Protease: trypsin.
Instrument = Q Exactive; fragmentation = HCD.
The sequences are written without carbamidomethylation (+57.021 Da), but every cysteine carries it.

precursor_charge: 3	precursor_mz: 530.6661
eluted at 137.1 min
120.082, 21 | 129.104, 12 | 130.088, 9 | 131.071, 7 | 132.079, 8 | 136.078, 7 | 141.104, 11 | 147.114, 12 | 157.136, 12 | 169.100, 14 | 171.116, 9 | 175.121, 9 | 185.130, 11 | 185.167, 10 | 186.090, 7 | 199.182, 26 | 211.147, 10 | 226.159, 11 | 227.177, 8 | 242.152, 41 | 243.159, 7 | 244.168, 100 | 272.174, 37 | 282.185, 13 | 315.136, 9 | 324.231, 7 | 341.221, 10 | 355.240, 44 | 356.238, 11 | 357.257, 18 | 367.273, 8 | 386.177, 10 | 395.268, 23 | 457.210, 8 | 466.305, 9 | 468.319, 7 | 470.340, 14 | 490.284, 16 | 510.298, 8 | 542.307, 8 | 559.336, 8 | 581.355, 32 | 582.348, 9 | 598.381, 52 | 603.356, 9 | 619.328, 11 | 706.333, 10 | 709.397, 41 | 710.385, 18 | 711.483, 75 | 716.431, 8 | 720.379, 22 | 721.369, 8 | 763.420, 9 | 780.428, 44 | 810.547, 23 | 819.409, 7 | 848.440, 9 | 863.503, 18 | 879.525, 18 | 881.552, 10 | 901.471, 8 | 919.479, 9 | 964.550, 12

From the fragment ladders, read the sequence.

Precursor m/z = 530.6661, charge = 3+, neutral mass = 1588.976 Da.

y ladder as read from the C-terminus, with water plus a proton (19.018) as the base:
y1 147.114: +128.096 = K
y2 244.168: +97.054 = P
y3 357.257: +113.089 = L/I
y4 470.340: +113.083 = L/I
y5 598.381: +128.041 = Q
y6 711.483: +113.102 = L/I
y7 810.547: +99.064 = V
From the final y ion to the full peptide (MH+): 779.44 = a stretch that the mass alone does not identify

b series, reading in from the N-terminus, initial value a proton (1.007):
b2 169.100: +168.093 = maybe A + P; order not shown
b3 282.185: +113.085 = L/I
b4 395.268: +113.083 = L/I
b5 466.305: +71.037 = A
b7 709.397: +243.092 = maybe D + Q, or E + N, or G + W; order not shown
b8 780.428: +71.031 = A

Together the steps give (168.093 Da)LLA(243.092 Da)AVLQLLPK, with each open stretch written as its mass. Mass does not tell L from I, so L stands for either.

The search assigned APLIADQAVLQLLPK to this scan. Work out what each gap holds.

168.093 = AP (calculated 168.090)
243.092 = DQ (calculated 243.086)
The peptide's calculated mass is 1588.955 Da.

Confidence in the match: confident, 99%
Annotation: 129.10: y1-H2O, 130.09: y1-NH3, 141.10: a2, 147.11: y1, 157.14: IA-CO internal, 169.10: b2, 185.13: IA internal, 199.18: LI-CO internal, 211.15: PL internal, 226.16: y2-H2O, 227.18: LI internal, 242.15: LQ internal, 244.17: y2, 282.19: b3, 324.23: PLI internal, 341.22: VLQ internal, 356.24: y6(2+), 357.26: y3, 367.27: a4, 395.27: b4, 466.31: b5, 468.32: LQLL internal, 470.34: y4, 510.30: PLIAD internal, 581.36: y5-NH3, 598.38: y5, 709.40: b7, 711.48: y6, 780.43: b8, 810.55: y7